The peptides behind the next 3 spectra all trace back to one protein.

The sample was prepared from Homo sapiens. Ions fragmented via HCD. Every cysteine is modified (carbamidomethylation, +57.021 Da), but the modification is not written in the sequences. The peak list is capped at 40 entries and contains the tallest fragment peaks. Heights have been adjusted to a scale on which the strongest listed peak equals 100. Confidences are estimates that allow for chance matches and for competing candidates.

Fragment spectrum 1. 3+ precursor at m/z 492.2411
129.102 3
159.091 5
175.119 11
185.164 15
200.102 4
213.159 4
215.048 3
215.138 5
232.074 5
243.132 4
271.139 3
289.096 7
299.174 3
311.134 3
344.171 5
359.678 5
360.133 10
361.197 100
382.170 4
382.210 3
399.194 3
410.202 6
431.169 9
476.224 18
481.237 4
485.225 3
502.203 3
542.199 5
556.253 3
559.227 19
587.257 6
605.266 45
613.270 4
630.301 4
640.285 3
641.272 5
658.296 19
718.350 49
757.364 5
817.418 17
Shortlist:
- ACQAAGVVIEDWR, 0.99
Peaks accounted for: 175.119 (y1), 361.197 (y2), 476.224 (y3), 605.266 (y4), 718.350 (y5), 359.678 (y5^2), 817.418 (y6), 232.074 (b2), 360.133 (b3), 431.169 (b4), 502.203 (b5), 559.227 (b6), 658.296 (b7), 757.364 (b8), 344.171 (y2-NH3), 587.257 (y4-H2O), 542.199 (b6-NH3), 640.285 (b7-H2O), 641.272 (b7-NH3), 630.301 (a7), 185.164 (internal-VI-CO), 200.102 (internal-QA), 213.159 (internal-VI), 215.138 (internal-IE-CO), 243.132 (internal-IE), 271.139 (internal-QAA), 289.096 (internal-CQ), 159.091 (imm. W)

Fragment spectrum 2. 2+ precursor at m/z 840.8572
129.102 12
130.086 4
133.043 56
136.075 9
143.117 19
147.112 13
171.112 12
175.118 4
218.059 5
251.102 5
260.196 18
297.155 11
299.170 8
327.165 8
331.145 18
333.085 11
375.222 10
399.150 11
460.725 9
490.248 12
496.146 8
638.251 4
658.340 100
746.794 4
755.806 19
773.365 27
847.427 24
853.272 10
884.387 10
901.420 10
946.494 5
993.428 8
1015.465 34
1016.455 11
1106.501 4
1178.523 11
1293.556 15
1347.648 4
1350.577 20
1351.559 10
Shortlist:
- GLCGN[Deamidated]YNQDPADDLK, 0.90
Peaks accounted for: 147.112 (y1), 260.196 (y2), 375.222 (y3), 490.248 (y4), 658.340 (y6), 773.365 (y7), 901.420 (y8), 1015.465 (y9), 1178.523 (y10), 1293.556 (y11), 1350.577 (y12), 755.806 (y13^2), 171.112 (b2), 331.145 (b3), 129.102 (y1-H2O), 130.086 (y1-NH3), 746.794 (y13-H2O^2), 143.117 (a2), 218.059 (internal-CG), 333.085 (internal-CGN[Deamidated]), 399.150 (internal-DPAD), 496.146 (internal-CGN[Deamidated]Y), 133.043 (imm. C(cam)), 136.075 (imm. Y)

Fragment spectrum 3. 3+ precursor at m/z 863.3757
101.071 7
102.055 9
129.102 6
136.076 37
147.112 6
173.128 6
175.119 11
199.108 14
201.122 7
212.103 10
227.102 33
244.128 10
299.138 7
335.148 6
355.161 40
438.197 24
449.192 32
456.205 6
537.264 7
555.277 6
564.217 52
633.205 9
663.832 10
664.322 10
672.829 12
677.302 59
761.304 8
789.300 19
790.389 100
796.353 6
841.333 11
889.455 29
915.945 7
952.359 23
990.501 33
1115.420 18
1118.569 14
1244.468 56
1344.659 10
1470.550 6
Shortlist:
- GCYHN[Deamidated]GVYYEPEQTVLIDNCR, 0.99
Peaks accounted for: 175.119 (y1), 335.148 (y2), 449.192 (y3), 564.217 (y4), 677.302 (y5), 790.389 (y6), 889.455 (y7), 990.501 (y8), 1118.569 (y9), 1344.659 (y11), 672.829 (y11^2), 633.205 (b5), 789.300 (b7), 952.359 (b8), 1115.420 (b9), 1244.468 (b10), 1470.550 (b12), 663.832 (y11-H2O^2), 664.322 (y11-NH3^2), 841.333 (b14-H2O^2), 761.304 (a7), 173.128 (internal-TV-CO), 199.108 (internal-EP-CO), 201.122 (internal-TV), 227.102 (internal-EP), 355.161 (internal-PEQ), 456.205 (internal-PEQT), 555.277 (internal-PEQTV), 101.071 (imm. Q), 102.055 (imm. E), 136.076 (imm. Y)

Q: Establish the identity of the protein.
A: IgGFc-binding protein (FCGBP, Q9Y6R7).